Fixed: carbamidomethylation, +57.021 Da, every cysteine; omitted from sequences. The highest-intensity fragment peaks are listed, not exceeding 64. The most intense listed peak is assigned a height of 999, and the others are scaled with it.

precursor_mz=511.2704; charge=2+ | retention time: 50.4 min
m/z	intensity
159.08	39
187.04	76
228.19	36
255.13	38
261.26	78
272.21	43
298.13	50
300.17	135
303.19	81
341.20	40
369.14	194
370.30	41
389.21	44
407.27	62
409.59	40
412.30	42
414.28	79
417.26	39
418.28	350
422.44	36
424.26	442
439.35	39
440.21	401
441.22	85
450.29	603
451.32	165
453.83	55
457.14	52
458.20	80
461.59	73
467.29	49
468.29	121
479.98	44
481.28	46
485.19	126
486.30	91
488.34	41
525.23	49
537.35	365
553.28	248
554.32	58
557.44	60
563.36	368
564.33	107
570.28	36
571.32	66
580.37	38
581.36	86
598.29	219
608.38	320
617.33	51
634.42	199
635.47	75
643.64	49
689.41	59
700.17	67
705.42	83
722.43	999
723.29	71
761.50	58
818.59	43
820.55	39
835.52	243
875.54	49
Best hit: DAINAIYNK, 99%
Modified residues: none
Molecular formula: C45H72N12O15
Calculated monoisotopic mass: 1020.5240 Da
Matched intensity: 51%
Stretches of unproven order: none
Fragment ions: 159.08 a2; 187.04 b2; 261.26 y2; 272.21 a3; 300.17 b3; 407.27 y3-17; 414.28 b4; 418.28 y7^2+; 424.26 y3; 453.83 y8^2+; 467.29 b5-18; 468.29 b5-17; 485.19 b5; 537.35 y4; 580.37 b6-18; 581.36 b6-17; 598.29 b6; 608.38 y5; 705.42 y6-17; 722.43 y6; 723.29 y6 iso1; 761.50 b7; 835.52 y7; 875.54 b8

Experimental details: Species listed for the study: Mesomycoplasma hyopneumoniae 232 and Mycoplasma feriruminatoris. The sample: strain: 232; material: cells; medium: Hayflick medium without glucose with 0.5% sodium pyruvate; time: 48 h growth. Protein digestion was performed with trypsin. Which instrument and fragmentation? LTQ Orbitrap Velos and CID. Fragment m/z values are accurate only to about 0.5.